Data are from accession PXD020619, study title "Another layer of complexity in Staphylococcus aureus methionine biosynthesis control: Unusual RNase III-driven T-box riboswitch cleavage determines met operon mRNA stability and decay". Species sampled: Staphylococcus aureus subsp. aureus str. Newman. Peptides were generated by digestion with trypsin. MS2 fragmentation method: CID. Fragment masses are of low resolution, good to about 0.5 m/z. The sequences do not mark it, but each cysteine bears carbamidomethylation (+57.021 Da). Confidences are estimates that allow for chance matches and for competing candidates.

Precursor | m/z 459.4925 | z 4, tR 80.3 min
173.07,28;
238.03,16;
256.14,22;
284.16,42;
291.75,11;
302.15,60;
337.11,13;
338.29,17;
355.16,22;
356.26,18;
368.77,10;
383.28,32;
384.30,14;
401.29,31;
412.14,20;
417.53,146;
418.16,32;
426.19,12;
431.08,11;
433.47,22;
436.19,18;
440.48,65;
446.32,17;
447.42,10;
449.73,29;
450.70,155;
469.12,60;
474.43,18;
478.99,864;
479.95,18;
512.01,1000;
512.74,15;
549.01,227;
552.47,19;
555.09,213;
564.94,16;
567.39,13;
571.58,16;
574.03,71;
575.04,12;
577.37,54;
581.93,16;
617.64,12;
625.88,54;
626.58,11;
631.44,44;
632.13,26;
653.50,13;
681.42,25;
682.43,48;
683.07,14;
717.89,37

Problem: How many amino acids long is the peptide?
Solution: Residue count: 15.

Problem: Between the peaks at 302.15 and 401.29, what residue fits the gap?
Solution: The residue mass of valine (V) is 99.07, which matches the gap of 99.14.

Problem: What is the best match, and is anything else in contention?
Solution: DGEVALFR[Label:13C(6)15N(4)]PEENFK[Label:13C(6)15N(2)]R[Label:13C(6)15N(4)] [very high, 99%]

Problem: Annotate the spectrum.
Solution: b2 = 173.07; b3-H2O = 284.16; b3 = 302.15; b4-H2O = 383.28; b4 = 401.29; y9(3+) = 417.53; y11(3+) = 478.99; y12(3+) = 512.01; y13-H2O(3+) = 549.01; y13(3+) = 555.09; y9(2+) = 625.88; y10(2+) = 682.43; y11(2+) = 717.89

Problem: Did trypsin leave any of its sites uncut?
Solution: No, none.

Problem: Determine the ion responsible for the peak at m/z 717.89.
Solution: The ion y11(2+) accounts for m/z 717.89: the last 11 residues (ALFRPEENFKR), charge 2+.

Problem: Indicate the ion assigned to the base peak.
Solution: Identity of m/z 512.01: y12(3+) - the last 12 residues (VALFRPEENFKR), charge 3+.

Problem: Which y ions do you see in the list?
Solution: y9, y10, y11, y12 and y13.